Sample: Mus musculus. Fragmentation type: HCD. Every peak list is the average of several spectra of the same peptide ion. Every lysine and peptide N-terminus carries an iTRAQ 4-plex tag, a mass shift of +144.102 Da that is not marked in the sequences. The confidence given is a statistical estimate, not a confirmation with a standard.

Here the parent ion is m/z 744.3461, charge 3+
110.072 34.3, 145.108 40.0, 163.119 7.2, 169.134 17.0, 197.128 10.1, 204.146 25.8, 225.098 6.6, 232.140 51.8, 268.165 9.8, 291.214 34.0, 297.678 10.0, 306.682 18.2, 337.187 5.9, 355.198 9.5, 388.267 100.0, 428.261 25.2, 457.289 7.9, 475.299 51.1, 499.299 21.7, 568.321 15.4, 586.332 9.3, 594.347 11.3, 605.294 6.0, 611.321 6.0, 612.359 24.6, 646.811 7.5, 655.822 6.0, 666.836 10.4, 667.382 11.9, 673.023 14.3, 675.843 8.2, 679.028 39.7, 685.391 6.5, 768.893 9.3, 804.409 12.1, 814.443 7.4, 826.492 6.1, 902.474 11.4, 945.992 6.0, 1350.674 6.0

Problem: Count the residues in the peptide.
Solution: It has 18 residues.

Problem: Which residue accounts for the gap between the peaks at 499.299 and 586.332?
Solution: A difference of 87.033 is observed; it matches serine (S), residue mass 87.032.

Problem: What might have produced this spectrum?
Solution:
1. SPVASVES[Phospho]AS[Phospho]GETLHSPK | 95%

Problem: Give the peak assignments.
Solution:
291.214	y1 +K
388.267	y2 +P
475.299	y3 +S
612.359	y4 +H
306.682	y4 2+
826.492	y6 +TL
232.140	b1 +S
428.261	b3 +PV
499.299	b4 +A
586.332	b5 +S
814.443	b7 +VE
457.289	y3-H2O
594.347	y4-H2O
297.678	y4-H2O 2+
568.321	b5-H2O
667.382	b6-H2O
204.146	a1
169.134	internal PV-CO
197.128	internal PV
225.098	internal HS
268.165	internal PVA
355.198	internal PVAS
110.072	imm H
145.108	tag ion

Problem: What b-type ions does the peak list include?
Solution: b1, b3, b4, b5 and b7.